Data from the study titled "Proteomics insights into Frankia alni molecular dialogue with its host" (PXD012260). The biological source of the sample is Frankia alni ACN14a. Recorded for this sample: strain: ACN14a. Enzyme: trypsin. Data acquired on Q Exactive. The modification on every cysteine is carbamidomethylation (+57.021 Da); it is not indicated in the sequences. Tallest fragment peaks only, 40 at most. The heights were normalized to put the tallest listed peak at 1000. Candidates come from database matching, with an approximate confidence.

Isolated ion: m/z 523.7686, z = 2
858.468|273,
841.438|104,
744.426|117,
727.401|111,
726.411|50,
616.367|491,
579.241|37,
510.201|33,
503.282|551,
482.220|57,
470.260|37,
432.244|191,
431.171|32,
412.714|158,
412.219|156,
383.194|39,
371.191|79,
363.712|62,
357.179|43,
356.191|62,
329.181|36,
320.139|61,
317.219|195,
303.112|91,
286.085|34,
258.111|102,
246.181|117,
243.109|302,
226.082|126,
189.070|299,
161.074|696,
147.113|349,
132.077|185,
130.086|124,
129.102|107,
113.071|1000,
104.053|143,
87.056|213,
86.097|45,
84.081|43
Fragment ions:
147.113	y1
246.181	y2
317.219	y3
432.244	y4
503.282	y5
616.367	y6
744.426	y7
858.468	y8
189.070	b2
303.112	b3
431.171	b4
129.102	y1-H2O
130.086	y1-NH3
726.411	y7-H2O
727.401	y7-NH3
363.712	y7-H2O^2+
841.438	y8-NH3
286.085	b3-NH3
161.074	a2
243.109	int NQ
258.111	int ADA
356.191	int NQL
357.179	int ADAV
371.191	int LADA
84.081	imm(K-NH3)
86.097	imm(L/I)
87.056	imm(N)
104.053	imm(M)
Possible sequences:
1) GMNQLADAVK (99%)
Theoretical neutral mass: 1045.5226 Da; Matched intensity: 72%; Bond coverage: 8 of 9; Protein match: Chaperonin GroEL 4 (groEL4, Q0RB64); Organism: Frankia alni; Observed mass: 1045.523 Da; Order not fixed by the main ion series: G1-M2